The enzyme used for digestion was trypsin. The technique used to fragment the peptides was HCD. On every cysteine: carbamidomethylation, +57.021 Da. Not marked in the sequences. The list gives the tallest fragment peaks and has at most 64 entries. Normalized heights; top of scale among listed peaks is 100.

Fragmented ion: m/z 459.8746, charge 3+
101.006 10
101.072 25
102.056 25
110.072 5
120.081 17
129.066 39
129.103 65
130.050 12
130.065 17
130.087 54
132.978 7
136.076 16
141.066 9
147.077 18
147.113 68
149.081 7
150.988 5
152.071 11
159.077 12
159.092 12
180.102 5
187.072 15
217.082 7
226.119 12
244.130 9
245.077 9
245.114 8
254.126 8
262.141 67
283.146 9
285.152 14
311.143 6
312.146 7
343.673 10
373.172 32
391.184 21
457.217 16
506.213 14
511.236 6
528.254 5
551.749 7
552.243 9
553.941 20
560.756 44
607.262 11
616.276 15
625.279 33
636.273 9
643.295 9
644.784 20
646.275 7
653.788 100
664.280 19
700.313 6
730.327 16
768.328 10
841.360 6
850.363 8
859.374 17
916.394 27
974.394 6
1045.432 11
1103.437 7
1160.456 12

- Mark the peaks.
  - 147.113: y1
- 262.141: y2
- 391.184: y3
- 506.213: y4
- 607.262: y5
- 664.280: y6
- 850.363: y7
- 560.756: y9 2+
- 625.279: y10 2+
- 653.788: y11 2+
- 129.066: b2
- 528.254: b5
- 129.103: y1-H2O
- 130.087: y1-NH3
- 244.130: y2-H2O
- 245.114: y2-NH3
- 373.172: y3-H2O
- 646.275: y6-H2O
- 551.749: y9-H2O 2+
- 552.243: y9-NH3 2+
- 616.276: y10-H2O 2+
- 644.784: y11-H2O 2+
- 101.072: a2
- 141.066: int. GT-H2O
- 159.077: int. GT
- 187.072: int. GE
- 217.082: int. TD
- 245.077: int. DE
- 457.217: int. GENR
- 102.056: imm(E)
- 159.092: imm(W)

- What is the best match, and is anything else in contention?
  AGENRWGTDEDK
P(correct): 0.99

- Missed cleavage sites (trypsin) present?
  1 in total, after R5.

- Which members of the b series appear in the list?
  b2 and b5.

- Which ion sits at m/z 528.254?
  m/z 528.254: b5, the first 5 residues (AGENR), charge 1+.